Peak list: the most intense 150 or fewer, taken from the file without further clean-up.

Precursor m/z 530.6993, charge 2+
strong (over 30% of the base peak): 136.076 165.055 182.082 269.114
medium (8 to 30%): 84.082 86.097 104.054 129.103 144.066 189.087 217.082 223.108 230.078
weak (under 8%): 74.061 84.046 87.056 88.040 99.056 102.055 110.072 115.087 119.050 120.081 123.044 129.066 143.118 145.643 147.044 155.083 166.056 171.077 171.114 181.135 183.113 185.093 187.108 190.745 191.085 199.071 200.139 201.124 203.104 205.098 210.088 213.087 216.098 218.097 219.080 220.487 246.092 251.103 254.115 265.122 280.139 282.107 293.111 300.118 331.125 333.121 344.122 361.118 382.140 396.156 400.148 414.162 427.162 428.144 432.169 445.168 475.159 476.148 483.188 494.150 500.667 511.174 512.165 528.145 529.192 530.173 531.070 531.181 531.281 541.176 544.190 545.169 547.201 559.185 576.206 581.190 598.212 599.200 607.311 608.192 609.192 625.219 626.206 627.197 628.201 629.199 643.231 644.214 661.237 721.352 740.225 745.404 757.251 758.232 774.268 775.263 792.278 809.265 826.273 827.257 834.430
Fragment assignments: 182.082 -> y1 +Y; 269.114 -> y2 +S; 400.148 -> y3 +M; 217.082 -> b2 +DT; 432.169 -> b4 +TN; 547.201 -> b5 +D; 661.237 -> b6 +N; 792.278 -> b7 +M; 251.103 -> y2-H2O; 382.140 -> y3-H2O; 199.071 -> b2-H2O; 300.118 -> b3-H2O; 414.162 -> b4-H2O; 643.231 -> b6-H2O; 644.214 -> b6-NH3; 774.268 -> b7-H2O; 88.040 -> a1; 189.087 -> a2; 185.093 -> TT-H2O internal; 191.085 -> MS-CO internal; 203.104 -> TT internal; 216.098 -> TN internal; 218.097 -> NM-CO internal; 219.080 -> MS internal; 230.078 -> ND internal; 246.092 -> NM internal; 331.125 -> TND internal; 333.121 -> NMS internal; 344.122 -> NDN internal; 361.118 -> DNM internal; 445.168 -> TNDN internal; 475.159 -> NDNM internal; 74.061 -> imm. T; 87.056 -> imm. N; 104.054 -> imm. M; 136.076 -> imm. Y
Top candidate: DTTNDNMSY 99%
Modifications: none
Cleavages seen: 6 of 8
Precursor neutral mass: 1059.384 Da

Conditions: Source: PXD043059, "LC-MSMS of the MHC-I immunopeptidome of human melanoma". The specimen is from Homo sapiens. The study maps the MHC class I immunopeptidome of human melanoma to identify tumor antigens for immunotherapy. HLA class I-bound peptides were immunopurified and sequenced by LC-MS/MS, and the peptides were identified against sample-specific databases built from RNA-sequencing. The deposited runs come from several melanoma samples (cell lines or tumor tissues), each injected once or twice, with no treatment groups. Sample details: extract: MHC class I immunoprecipitated peptides. Peptides analyzed as is, no protease digest. These spectra were measured on orbitrap.